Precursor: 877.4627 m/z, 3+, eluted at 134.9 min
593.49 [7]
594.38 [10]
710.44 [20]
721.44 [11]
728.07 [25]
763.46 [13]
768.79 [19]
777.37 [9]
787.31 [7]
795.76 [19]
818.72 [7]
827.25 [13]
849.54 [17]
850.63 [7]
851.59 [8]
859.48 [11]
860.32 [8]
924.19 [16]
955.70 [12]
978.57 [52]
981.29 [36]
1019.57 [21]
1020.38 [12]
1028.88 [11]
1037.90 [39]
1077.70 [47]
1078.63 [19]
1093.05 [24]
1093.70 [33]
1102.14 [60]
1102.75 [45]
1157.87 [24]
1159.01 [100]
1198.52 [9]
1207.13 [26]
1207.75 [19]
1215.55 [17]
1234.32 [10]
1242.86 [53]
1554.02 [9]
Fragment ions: 593.49 y(5); 710.44 y(12)(2+); 721.44 y(6); 728.07 b(13)(2+); 777.37 b(14)(2+); 787.31 y(14)-NH3(2+); 795.76 y(14)(2+); 827.25 b(15)(2+); 849.54 y(7); 859.48 y(15)(2+); 924.19 y(16)(2+); 955.70 b(17)(2+); 978.57 y(8); 981.29 y(17)(2+); 1019.57 b(18)(2+); 1037.90 y(18)(2+); 1077.70 y(9); 1078.63 y(9) M+1; 1093.05 b(19)(2+) or y(19)-H2O(2+); 1102.14 y(19)(2+); 1157.87 b(20)(2+); 1159.01 y(20)(2+); 1207.13 b(21)(2+); 1215.55 y(21)(2+); 1242.86 b(22)(2+); 1554.02 b(14)
Candidate sequences:
1. SNILELNEQGIKDVVEQQFEVAK (confidence 99%)
Chemical formula: C115H188N30O40 | Explained intensity: 77% | Backbone bonds with an ion: 18 of 22 | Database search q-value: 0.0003 | Taxon: Staphylococcus aureus | Order taken from the database: S1-N2, G10-I11, K12-D13, F19-E20

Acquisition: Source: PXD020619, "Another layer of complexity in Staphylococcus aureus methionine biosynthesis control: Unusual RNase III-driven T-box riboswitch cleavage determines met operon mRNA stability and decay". Taxon: Staphylococcus aureus subsp. aureus str. Newman. Protease for the digest: trypsin. The spectra were recorded with CID fragmentation. Fragment tolerance: 0.5 m/z.